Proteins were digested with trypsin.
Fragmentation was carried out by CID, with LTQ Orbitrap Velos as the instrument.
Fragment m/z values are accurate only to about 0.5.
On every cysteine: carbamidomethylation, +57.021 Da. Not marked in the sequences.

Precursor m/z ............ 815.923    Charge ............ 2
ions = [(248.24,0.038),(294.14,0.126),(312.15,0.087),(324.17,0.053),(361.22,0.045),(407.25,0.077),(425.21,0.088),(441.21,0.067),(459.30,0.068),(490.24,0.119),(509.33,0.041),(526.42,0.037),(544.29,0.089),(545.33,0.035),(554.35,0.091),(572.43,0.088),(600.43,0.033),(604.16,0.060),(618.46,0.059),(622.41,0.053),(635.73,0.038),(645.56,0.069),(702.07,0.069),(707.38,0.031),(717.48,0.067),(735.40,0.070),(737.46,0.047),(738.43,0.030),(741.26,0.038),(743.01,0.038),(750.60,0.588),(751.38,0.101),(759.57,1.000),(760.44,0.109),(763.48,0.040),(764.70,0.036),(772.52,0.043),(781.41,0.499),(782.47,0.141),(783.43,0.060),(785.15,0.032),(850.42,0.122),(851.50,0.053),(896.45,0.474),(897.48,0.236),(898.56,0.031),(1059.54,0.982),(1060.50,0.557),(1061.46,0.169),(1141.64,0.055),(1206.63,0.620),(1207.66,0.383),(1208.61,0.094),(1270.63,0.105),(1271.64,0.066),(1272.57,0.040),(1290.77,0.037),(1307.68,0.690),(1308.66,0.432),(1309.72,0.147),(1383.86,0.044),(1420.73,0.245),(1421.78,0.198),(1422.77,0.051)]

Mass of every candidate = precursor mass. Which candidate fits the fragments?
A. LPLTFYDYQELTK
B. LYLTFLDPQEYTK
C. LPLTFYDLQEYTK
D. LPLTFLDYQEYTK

A, which is LPLTFYDYQELTK. Matched b and y ions per candidate: 20 for A, 4 for B, 15 for C and 11 for D.

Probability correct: 99%
Peaks accounted for: 248.24: y2, 324.17: b3, 361.22: y3, 407.25: b4-H2O, 425.21: b4, 490.24: y4, 544.29: a5, 554.35: b5-H2O, 572.43: b5, 600.43: y5-H2O, 618.46: y5, 707.38: a6, 717.48: b6-H2O, 735.40: b6, 750.60: y12-H2O++, 759.57: y12++, 763.48: y6-H2O, 781.41: y6, 782.47: y6 13C, 850.42: b7, 851.50: b7 13C, 896.45: y7, 897.48: y7 13C, 1059.54: y8, 1060.50: y8 13C, 1141.64: b9, 1206.63: y9, 1207.66: y9 13C, 1270.63: b10, 1271.64: b10 13C, 1307.68: y10, 1308.66: y10 13C, 1420.73: y11, 1421.78: y11 13C